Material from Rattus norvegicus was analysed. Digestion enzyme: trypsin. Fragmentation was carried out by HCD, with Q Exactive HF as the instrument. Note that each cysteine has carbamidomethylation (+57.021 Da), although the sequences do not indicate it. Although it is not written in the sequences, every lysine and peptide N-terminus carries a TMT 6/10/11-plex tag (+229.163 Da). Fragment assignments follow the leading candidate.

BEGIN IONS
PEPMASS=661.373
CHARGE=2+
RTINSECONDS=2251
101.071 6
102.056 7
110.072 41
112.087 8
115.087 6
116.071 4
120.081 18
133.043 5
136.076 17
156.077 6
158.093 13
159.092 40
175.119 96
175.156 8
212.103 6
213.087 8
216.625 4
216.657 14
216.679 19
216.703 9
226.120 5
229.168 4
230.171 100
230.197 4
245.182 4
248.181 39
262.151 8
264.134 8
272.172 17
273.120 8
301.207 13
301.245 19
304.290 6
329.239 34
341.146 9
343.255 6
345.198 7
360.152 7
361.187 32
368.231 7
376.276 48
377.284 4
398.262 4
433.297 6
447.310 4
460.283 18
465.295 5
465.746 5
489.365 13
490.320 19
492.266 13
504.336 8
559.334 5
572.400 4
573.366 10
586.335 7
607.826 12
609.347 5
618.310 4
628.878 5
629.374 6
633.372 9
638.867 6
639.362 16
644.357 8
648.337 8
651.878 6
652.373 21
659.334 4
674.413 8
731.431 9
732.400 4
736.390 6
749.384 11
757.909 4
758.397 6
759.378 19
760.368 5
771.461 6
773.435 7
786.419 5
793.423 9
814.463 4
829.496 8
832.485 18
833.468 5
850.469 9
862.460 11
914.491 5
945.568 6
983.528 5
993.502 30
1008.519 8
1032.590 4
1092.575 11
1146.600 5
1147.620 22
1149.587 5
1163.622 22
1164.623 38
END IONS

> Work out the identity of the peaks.
175.119: y1 +R, 648.337: y6, 749.384: y7 +T, 862.460: y8 +L, 993.502: y9 +M, 329.239: b1 +V, 460.283: b2 +M, 573.366: b3 +L, 674.413: b4 +T, 731.431: b5 +G, 832.485: b6 +T, 945.568: b7 +L, 1032.590: b8 +S, 1147.620: b9 +D, 158.093: y1-NH3, 273.120: y2-NH3, 360.152: y3-NH3, 814.463: b6-H2O, 301.245: a1, 652.373: prec-H2O^2+, 112.087: imm. R-NH3, 230.171: intact tag

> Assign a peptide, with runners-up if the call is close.
VMLTGTLSDR
ID confidence: 0.99

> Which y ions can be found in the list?
y1, y6, y7, y8 and y9.

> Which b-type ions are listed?
b1, b2, b3, b4, b5, b6, b7, b8 and b9.

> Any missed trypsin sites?
It has none.